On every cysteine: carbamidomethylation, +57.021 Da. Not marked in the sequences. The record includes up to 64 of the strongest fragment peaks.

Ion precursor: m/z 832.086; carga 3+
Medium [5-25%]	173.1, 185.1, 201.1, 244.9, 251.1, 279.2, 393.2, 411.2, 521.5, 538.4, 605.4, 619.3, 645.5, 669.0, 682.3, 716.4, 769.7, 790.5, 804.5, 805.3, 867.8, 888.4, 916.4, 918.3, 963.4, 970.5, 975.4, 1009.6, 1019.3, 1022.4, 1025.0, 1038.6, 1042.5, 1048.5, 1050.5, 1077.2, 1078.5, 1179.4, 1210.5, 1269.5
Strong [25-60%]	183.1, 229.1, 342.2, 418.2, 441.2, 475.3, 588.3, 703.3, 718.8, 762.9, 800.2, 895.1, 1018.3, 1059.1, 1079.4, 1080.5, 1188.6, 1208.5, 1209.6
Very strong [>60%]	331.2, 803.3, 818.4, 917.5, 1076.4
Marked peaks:
a2	201.1
b2	229.1
y3	331.2
b3	342.2
y4	418.2
b4	441.2
y7	716.4
y8	803.3
y9	916.4
y17^2	970.5
b9	1076.4
y10	1079.4
y11	1208.5
y11 13C	1209.6
Peptide: IDIVNYDENPIEYISNALSPSK - 99%
Protein match: Transcription termination/antitermination protein NusA (nusA, D6GRW9)
Position in protein: 301-322
Precursor neutral mass: 2493.236 Da
Order taken from the database: I1-D2, Y6-N9, P10-I11, N16-L18, P20-K22

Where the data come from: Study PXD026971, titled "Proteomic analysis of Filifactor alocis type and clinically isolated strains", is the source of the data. Species sampled: Filifactor alocis. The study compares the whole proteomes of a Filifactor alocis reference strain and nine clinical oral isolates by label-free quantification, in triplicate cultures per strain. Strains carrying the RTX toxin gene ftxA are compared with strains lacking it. Recorded for this sample: material: cells; medium: fastidious anaerobe agar; time: 3 days; extract: tryptic digest (PreOmics iST). Cleavage enzyme: trypsin. Spectra from Orbitrap Fusion, fragmentation method HCD. Fragment tolerance: 0.5 m/z.